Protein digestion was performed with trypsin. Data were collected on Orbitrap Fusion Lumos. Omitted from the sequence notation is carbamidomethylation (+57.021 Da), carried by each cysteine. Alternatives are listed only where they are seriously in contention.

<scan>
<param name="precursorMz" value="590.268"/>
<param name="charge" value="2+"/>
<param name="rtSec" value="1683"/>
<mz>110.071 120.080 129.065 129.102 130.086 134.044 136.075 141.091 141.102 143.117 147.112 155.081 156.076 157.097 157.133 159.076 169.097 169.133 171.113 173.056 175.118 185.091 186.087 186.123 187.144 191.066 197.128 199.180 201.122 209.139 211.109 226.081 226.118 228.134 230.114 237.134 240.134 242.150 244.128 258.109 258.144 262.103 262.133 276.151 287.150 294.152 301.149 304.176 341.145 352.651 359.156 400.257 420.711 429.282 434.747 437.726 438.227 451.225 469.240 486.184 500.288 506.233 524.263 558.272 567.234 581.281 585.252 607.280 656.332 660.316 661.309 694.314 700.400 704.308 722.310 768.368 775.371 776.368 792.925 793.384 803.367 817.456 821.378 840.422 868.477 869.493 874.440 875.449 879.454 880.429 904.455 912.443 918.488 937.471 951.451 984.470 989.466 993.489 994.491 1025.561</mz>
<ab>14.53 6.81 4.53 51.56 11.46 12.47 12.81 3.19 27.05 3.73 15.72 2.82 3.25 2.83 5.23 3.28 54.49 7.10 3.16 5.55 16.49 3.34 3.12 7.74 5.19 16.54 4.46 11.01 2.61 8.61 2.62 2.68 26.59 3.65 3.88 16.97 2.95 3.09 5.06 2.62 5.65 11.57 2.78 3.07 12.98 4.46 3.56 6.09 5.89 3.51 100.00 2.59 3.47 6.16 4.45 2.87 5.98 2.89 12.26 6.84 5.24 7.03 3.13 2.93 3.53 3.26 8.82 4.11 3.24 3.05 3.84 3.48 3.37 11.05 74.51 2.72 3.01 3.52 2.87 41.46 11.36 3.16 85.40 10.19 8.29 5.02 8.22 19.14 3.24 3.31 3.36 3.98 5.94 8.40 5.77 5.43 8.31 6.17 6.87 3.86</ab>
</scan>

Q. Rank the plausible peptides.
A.
1. HVGPDTDVPAGD - 99%

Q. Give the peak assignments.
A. 110.071 (imm H); 134.044 (y1); 173.056 (y2-H2O); 191.066 (y2); 209.139 (a2); 226.118 (int(PAG)); 237.134 (b2); 262.103 (y3); 294.152 (b3); 341.145 (y4-H2O); 352.651 (b7-H2O^2); 359.156 (y4); 506.233 (b5); 607.280 (b6); 694.314 (a7); 722.310 (b7); 793.384 (a8); 803.367 (b8-H2O); 821.378 (b8); 989.466 (b10)

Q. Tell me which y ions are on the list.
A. y1, y2, y3 and y4.

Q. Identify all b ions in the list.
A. b2, b3, b5, b6, b7, b8 and b10.

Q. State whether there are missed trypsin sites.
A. None were missed.

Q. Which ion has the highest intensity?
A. What appears at m/z 359.156 is y4, namely the last 4 residues (PAGD), charge 1+.